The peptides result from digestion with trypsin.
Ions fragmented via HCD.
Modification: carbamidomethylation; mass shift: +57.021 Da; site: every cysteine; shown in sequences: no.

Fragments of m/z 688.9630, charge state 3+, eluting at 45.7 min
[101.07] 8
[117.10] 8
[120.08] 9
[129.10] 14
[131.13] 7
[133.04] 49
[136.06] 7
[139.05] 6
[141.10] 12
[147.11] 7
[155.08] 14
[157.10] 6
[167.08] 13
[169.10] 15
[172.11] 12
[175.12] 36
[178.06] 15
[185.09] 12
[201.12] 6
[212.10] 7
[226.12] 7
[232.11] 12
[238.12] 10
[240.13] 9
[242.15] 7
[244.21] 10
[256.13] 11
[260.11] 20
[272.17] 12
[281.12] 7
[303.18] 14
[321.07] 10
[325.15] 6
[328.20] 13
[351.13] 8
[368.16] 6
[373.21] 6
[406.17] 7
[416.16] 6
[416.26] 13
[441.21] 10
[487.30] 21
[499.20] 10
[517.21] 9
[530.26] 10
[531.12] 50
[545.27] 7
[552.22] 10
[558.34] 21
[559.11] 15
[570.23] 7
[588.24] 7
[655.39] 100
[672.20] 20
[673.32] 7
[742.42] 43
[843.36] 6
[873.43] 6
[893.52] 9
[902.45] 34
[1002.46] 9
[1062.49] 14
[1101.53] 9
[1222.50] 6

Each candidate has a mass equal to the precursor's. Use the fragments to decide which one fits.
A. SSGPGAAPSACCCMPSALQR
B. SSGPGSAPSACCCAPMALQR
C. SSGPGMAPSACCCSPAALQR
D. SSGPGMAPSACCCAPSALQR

Option C: SSGPGMAPSACCCSPAALQR. Per candidate, the matched b and y ions number 4 for A, 4 for B, 13 for C and 11 for D.

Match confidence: near certain, 99%
Labelled peaks:
ion	m/z
Q immonium	101.07
C(cam) immonium	133.04
internal AP-28	141.10
internal GP	155.08
internal PS-28	157.10
internal PS-18	167.08
internal AP	169.10
y1	175.12
internal PS	185.09
internal GPG	212.10
internal APS-18	238.12
internal PAA	240.13
internal LQ	242.15
internal APS	256.13
internal GMA	260.11
y2	303.18
internal CC	321.07
y6^2	328.20
b5-18	368.16
internal PSAC	416.16
y3	416.26
y4	487.30
b6-18	499.20
b6	517.21
y5	558.34
b7-18	570.23
b7	588.24
y6	655.39
y7	742.42
y8	902.45
y9	1062.49
y10	1222.50